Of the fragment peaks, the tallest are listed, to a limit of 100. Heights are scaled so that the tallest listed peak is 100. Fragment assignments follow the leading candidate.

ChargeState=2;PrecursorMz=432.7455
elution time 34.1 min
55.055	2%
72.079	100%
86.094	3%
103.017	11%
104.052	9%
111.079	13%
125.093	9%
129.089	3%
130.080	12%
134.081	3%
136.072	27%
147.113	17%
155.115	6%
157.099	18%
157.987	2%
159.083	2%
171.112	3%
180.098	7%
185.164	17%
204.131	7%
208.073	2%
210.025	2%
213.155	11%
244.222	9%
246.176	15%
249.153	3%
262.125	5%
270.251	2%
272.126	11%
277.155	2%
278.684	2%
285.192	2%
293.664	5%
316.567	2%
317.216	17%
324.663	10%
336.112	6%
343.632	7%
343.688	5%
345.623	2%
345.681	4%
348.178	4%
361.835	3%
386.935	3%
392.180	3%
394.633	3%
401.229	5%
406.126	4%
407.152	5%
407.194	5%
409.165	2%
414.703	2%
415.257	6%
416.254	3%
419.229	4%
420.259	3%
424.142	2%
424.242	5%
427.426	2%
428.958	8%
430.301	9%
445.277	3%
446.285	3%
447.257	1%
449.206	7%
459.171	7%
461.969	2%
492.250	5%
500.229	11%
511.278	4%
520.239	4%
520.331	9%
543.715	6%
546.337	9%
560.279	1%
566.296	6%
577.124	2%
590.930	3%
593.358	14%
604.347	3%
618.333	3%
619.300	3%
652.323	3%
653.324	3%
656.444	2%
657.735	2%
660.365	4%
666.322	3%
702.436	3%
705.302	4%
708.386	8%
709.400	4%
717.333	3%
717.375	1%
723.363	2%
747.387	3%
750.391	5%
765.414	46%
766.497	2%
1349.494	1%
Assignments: y(1) = 147.11, y(3) = 317.22, y(4) = 430.30, y(5) = 593.36, y(6) = 708.39, y(7) = 765.41, b(2) = 157.10, b(3) = 272.13, b(6) = 619.30, int(DYL) = 392.18, int(YLAV) = 447.26, V immonium = 72.08, L/I immonium = 86.09
Putative IDs:
  VGDYLAVK (0.99)
Formula: C40H65N9O12; Monoisotopic mass: 863.4753 Da; Precursor mass error: +1.4 ppm; Matched intensity: 37%; Cleavages seen: 7 of 7; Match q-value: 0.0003; Source protein: NADH-cytochrome b5 reductase (L484_020174, W9QYB4); Position in protein: 130-137; Observed mass: 863.476 Da

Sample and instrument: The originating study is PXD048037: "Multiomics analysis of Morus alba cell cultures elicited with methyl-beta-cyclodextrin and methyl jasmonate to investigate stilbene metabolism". Origin (species): Morus alba. Peptides were generated by digestion with trypsin. Measured on 6550 iFunnel Q-TOF LC/MS (CID).